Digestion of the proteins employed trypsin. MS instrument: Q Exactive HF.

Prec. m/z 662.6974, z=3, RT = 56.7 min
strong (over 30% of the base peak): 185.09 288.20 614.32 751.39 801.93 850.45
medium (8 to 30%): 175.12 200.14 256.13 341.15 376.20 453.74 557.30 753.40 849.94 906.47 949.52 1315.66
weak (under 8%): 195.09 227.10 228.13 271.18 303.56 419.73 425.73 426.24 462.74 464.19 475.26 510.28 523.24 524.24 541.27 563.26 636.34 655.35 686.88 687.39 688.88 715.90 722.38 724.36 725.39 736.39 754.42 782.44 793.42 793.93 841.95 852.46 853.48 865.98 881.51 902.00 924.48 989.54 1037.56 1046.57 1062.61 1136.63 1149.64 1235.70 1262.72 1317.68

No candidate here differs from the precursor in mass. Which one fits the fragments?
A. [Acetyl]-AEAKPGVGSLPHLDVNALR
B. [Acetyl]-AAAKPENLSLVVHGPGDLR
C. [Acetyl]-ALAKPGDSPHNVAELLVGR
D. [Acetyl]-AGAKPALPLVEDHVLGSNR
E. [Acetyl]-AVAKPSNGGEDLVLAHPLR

B ([Acetyl]-AAAKPENLSLVVHGPGDLR). Matches (b and y ions) = 4 for A, 27 for B, 1 for C, 3 for D and 3 for E.

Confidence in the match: very high
Matched peaks: 288.20 = y2 | 614.32 = y6 | 185.09 = b2 | 751.39 = y7 | 801.93 = y15^2 | 850.45 = y8 | 256.13 = b3 | 200.14 = int AK | 376.20 = y7^2 | 557.30 = y5 | 949.52 = y9 | 906.47 = b9-H2O | 849.94 = b17^2 | 753.40 = y14^2 | 341.15 = int PEN | 453.74 = b9-H2O^2 | 175.12 = y1 | 228.13 = a3 | 1149.64 = y11 | 1037.56 = b10 | 510.28 = b10-H2O^2 | 1062.61 = y10 | 1235.70 = b12 | 924.48 = b9 | 865.98 = y16^2 | 462.74 = b9^2 | 426.24 = int AKPE | 271.18 = y2-NH3 | 688.88 = y13^2 | 686.88 = b13^2 | 1262.72 = y12 | 425.73 = y8^2 | 227.10 = int PE | 1136.63 = b11 | 195.09 = int HG | 475.26 = y9^2 | 724.36 = b7 | 793.42 = y15-NH3^2